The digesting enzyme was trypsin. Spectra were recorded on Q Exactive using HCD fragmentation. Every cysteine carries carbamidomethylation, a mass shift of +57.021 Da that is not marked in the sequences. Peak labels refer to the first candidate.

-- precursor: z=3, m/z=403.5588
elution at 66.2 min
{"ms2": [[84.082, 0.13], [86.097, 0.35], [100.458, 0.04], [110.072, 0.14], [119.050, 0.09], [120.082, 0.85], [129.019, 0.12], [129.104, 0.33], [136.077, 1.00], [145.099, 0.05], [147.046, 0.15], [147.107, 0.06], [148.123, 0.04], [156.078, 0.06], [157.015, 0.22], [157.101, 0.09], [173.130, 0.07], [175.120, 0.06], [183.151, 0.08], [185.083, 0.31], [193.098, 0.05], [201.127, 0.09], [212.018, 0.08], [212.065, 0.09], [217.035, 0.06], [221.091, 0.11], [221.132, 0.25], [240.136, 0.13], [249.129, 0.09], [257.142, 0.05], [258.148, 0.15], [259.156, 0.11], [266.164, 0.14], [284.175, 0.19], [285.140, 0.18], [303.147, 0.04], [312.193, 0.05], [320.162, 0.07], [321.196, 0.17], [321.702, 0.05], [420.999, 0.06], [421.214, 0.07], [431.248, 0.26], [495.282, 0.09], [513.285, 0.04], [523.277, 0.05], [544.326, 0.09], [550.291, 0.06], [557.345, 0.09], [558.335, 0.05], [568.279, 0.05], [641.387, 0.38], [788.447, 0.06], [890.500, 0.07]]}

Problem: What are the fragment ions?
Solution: [(136.077, "immonium Y"), (120.082, "immonium F"), (641.387, "y5"), (86.097, "immonium L/I"), (129.104, "y1-H2O"), (431.248, "y3"), (284.175, "y2"), (321.196, "y5 2+"), (258.148, "internal-GVT"), (266.164, "y2-H2O"), (110.072, "immonium H"), (240.136, "internal-GVT-H2O"), (84.082, "immonium K-NH3"), (221.091, "b2"), (201.127, "internal-VT"), (544.326, "y4"), (173.130, "internal-VT-CO"), (320.162, "b3"), (421.214, "b4"), (788.447, "y6"), (568.279, "b5"), (193.098, "a2")]

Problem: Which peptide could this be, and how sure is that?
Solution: YGVTFPIFHK, probability 0.99

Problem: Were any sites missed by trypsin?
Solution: No missed cleavages.

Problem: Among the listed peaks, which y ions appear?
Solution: y2, y3, y4, y5 and y6.

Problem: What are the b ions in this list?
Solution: b2, b3, b4 and b5.